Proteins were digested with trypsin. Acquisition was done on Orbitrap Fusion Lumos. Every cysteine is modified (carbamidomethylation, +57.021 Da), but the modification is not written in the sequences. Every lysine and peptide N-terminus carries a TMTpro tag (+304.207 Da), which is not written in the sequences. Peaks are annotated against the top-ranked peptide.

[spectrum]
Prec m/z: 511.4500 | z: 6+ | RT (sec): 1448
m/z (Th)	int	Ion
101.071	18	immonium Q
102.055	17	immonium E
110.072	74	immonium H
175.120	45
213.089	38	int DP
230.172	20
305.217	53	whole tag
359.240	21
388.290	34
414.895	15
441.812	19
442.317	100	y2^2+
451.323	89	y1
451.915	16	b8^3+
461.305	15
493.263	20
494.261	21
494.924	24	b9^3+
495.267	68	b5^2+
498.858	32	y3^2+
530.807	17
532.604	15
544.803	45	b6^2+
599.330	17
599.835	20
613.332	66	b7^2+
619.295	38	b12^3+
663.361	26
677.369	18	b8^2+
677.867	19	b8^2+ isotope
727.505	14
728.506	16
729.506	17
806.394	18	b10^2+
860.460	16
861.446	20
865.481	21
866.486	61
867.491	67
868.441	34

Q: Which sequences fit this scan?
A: MRPYHVHQEEEDPDIKK - 0.99